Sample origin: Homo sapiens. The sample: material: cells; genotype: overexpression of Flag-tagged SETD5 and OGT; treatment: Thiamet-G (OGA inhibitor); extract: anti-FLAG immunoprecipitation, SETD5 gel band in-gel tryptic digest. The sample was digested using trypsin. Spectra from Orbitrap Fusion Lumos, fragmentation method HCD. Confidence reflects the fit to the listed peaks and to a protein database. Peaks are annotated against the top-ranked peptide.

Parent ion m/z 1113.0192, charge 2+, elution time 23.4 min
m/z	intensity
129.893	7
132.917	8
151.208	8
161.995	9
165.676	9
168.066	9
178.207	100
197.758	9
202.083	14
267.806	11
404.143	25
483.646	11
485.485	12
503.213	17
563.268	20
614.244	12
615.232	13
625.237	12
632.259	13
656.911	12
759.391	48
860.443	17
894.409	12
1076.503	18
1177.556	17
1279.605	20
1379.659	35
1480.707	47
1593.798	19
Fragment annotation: 202.083 (b2), 404.143 (b4), 503.213 (b5), 563.268 (y5), 614.244 (b6-H2O), 615.232 (b6-NH3), 632.259 (b6), 759.391 (y7), 860.443 (y8), 1076.503 (y10), 1177.556 (y11), 1379.659 (y13), 1480.707 (y14), 1593.798 (y15)
Putative peptide: SNSDVEITTTTSETPVGEETK (confident, 99%)
Modifications: none | Elemental formula: C90H149N23O42 | Monoisotopic mass: 2224.0230 Da | Backbone bonds with an ion: 11 of 20 | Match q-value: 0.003 | Stretches of unproven order: S1-N2, S3-D4, S12-E13, P15-V16, G17-K21